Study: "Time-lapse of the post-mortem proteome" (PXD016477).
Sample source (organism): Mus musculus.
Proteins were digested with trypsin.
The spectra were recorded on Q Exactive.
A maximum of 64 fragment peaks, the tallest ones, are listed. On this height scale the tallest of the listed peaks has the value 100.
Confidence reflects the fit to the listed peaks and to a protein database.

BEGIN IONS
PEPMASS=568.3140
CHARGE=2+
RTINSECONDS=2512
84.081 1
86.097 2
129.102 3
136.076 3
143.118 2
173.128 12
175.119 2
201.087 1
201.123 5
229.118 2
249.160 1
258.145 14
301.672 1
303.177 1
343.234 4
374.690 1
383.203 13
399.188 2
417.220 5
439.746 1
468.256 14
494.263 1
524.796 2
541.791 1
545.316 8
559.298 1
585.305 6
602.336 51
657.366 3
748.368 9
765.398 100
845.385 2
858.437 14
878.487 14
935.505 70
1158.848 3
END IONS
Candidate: SLGLYGKNQR
Reliability: 99%
Also possible: -
Calculated mass: 1134.6146 Da; Precursor error: -1.0 ppm; Intensity explained: 89%; Bonds covered: 9 of 9; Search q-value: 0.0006; Measured neutral mass: 1134.613 Da
Annotated peaks:
84.081 imm K-NH3
86.097 imm L/I
136.076 imm Y
173.128 a2+
175.119 y1+
201.123 b2+
258.145 b3+
301.672 y5++
303.177 y2+
374.690 y6-NH3++
383.203 y6++
417.220 y3+
439.746 y7++
468.256 y8++
524.796 y9++
545.316 y4+
585.305 y5-NH3+
602.336 y5+
748.368 y6-NH3+
765.398 y6+
878.487 y7+
935.505 y8+